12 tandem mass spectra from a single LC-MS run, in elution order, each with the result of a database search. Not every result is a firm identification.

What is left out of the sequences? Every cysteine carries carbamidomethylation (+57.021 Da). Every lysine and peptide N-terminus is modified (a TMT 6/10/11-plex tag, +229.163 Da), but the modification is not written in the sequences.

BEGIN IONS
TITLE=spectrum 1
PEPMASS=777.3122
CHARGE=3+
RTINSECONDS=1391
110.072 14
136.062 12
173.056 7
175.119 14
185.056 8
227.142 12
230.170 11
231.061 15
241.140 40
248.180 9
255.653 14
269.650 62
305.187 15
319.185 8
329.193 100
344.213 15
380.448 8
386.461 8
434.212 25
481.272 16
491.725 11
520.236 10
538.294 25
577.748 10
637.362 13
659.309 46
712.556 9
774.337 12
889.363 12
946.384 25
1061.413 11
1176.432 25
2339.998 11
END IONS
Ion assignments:
y1	175.12
y3	329.19
y7	659.31
y8	774.34
y9	889.36
y10	946.38
y11	1061.41
y12	1176.43
b1	344.21
b2	481.27
b2²⁺	241.14
b3	538.29
b3²⁺	269.65
b4	637.36
b4²⁺	319.19
b6²⁺	434.21
b7²⁺	491.73
b8²⁺	520.24
b9²⁺	577.75
int(DG)	173.06
int(DD)	231.06
H immonium	110.07
intact tag	230.17
Hits:
  NHGVDDDGDDDGDDGGTDGPR, 99%

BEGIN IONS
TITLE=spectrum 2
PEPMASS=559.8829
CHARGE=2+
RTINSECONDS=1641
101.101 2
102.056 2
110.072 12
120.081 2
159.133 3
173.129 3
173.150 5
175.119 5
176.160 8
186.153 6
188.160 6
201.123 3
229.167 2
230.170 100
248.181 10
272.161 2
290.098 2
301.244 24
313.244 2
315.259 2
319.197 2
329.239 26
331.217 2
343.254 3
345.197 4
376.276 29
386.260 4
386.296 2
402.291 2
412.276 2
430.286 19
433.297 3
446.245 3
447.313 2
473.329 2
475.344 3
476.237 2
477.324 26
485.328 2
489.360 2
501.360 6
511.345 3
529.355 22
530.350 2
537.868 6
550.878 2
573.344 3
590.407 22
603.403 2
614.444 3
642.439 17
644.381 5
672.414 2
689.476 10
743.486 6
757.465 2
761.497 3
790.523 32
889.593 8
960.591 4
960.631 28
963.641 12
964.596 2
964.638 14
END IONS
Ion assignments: no assignments
Hits: unassigned

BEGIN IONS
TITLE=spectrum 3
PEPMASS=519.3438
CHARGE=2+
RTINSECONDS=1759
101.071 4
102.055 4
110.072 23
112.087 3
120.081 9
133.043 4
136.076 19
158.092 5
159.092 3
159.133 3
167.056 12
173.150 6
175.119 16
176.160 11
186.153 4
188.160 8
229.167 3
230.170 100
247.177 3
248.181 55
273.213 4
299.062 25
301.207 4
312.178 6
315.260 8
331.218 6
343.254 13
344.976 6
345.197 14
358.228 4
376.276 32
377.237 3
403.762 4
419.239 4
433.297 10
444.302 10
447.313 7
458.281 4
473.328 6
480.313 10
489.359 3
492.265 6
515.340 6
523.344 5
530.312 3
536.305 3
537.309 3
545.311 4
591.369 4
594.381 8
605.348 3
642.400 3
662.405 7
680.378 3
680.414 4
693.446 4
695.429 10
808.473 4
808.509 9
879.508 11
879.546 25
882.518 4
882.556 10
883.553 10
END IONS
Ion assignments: no assignments
Hits: no reliable match

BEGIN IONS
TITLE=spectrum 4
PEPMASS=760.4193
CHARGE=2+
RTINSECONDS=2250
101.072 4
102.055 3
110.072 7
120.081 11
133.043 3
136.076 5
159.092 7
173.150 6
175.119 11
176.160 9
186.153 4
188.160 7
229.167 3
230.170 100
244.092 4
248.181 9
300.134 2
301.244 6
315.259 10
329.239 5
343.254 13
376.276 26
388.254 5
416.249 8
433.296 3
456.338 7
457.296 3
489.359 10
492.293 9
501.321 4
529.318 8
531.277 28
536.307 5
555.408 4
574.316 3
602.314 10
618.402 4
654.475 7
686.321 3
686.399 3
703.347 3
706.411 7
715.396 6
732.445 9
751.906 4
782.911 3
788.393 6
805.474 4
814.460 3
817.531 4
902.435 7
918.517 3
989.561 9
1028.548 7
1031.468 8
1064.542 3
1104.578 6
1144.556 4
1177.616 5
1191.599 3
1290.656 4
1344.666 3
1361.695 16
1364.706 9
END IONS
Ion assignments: no assignments
Hits: unidentified

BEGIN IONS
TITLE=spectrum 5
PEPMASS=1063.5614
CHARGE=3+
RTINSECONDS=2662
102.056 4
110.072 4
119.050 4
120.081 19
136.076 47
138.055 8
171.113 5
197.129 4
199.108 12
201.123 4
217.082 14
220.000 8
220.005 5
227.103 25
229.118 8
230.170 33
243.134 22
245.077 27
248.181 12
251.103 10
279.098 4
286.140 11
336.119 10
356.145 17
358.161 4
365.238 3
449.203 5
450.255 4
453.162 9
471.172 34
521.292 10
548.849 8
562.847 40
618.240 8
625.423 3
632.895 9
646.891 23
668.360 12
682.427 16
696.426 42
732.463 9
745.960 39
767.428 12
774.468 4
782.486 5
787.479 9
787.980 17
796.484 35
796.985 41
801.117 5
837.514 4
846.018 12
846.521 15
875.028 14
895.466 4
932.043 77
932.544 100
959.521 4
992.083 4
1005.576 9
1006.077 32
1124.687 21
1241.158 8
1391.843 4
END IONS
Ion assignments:
b2	450.26
b3	521.29
b4	668.36
b5	767.43
b6	1124.69
b6²⁺	562.85
b8²⁺	646.89
b9	1391.84
b9²⁺	696.43
b10²⁺	745.96
b11²⁺	796.48
b12²⁺	846.02
b14²⁺	932.04
b15²⁺	1005.58
y2-H2O	243.13
y3-H2O	358.16
b11-H2O²⁺	787.48
a1	365.24
int(AV)	171.11
int(PE-CO)	199.11
int(VT)	201.12
int(ED-CO)	217.08
int(PE)	227.10
int(LD)	229.12
int(ED)	245.08
int(DY-CO)	251.10
int(DY)	279.10
int(GLD)	286.14
int(DYG)	336.12
int(PEE)	356.15
int(DYGL)	449.20
int(PEED)	471.17
int(VKPA)	625.42
E immonium	102.06
F immonium	120.08
Y immonium	136.08
intact tag	230.17
b11-H2O²⁺ M+1	787.98
b11²⁺ M+1	796.99
b12²⁺ M+1	846.52
b14²⁺ M+1	932.54
Hits:
  YGAFVKPAVVTVGDFPEEDYGLDEI, 99%

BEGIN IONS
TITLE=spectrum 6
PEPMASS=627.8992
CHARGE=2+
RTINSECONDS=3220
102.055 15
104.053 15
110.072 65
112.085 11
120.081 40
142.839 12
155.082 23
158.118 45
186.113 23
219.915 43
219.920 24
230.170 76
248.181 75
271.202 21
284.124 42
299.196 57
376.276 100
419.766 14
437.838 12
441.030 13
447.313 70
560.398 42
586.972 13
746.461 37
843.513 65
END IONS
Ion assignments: no assignments
Hits: not identified

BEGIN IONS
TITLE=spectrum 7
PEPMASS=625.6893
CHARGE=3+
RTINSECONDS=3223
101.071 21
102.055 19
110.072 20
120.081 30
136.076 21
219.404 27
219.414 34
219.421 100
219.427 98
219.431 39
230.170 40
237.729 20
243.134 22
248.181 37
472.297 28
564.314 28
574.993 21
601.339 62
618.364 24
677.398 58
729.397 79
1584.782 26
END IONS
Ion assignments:
y4	564.31
y5	677.40
b2	472.30
b3	601.34
b4	729.40
Q immonium	101.07
E immonium	102.06
F immonium	120.08
intact tag	230.17
Hits:
  LEEQLENLIEFIR, 90%

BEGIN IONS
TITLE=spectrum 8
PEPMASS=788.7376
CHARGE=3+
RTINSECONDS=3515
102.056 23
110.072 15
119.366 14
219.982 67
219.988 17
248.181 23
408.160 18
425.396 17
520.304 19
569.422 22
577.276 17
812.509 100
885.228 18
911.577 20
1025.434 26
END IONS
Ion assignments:
y4	577.28
y8	1025.43
b3	569.42
b5	812.51
b6	911.58
E immonium	102.06
Hits:
  ILLDQVEEAVADFDECIR, 90%

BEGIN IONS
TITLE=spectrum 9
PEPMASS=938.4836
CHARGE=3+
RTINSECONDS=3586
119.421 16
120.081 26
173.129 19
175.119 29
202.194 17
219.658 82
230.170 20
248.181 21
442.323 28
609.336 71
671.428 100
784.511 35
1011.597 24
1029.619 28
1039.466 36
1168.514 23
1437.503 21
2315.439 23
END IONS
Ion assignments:
y1	175.12
y5	609.34
y9	1039.47
y10	1168.51
b2	442.32
b4	671.43
b5	784.51
b8	1029.62
b8-H2O	1011.60
F immonium	120.08
intact tag	230.17
Hits:
  VLTQIGTSIQDFIEAEDDLSSFR, 90%

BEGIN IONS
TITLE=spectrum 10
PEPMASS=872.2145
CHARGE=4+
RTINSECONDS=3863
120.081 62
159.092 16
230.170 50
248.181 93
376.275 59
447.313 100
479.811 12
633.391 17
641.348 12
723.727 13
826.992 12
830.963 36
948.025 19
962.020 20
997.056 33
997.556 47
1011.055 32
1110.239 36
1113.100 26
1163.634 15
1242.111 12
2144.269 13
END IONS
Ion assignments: no assignments
Hits: unknown

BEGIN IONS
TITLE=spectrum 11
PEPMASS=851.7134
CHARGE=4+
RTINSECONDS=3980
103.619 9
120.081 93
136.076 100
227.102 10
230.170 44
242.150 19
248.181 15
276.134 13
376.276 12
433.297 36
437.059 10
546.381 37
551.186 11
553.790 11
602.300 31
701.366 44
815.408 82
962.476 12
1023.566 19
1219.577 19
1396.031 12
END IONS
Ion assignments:
y2	433.30
y3	546.38
y7	1023.57
b3	602.30
b4	701.37
b5	815.41
b6	962.48
b8	1219.58
int(LGA)	242.15
int(FQ)	276.13
F immonium	120.08
Y immonium	136.08
intact tag	230.17
Hits:
  DQEVNFQEYVTFLGALALIYNEALKG, 90%

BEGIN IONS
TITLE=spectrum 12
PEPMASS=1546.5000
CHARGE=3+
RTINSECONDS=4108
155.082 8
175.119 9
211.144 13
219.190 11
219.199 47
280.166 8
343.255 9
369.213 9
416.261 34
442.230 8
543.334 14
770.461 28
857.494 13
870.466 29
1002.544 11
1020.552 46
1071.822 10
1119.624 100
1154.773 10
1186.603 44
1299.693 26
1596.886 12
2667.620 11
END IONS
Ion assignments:
y1	175.12
y3	416.26
y7	870.47
y10	1186.60
y11	1299.69
y14	1596.89
b1	343.26
b3	543.33
b5	770.46
b6	857.49
b7	1020.55
b8	1119.62
b7-H2O	1002.54
int(GP)	155.08
int(PL)	211.14
int(PVTA)	369.21
Hits:
  LAELNSYVPVTAYTGPLVEDFLSGFQVVVLTNTPLEDQLR, 90%

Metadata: Organism(s): Homo sapiens. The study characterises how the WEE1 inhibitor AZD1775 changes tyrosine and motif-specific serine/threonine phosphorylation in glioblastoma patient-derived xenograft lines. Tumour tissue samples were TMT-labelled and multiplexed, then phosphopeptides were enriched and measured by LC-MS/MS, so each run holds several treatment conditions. Protein cleavage by trypsin. The data were collected using HCD fragmentation.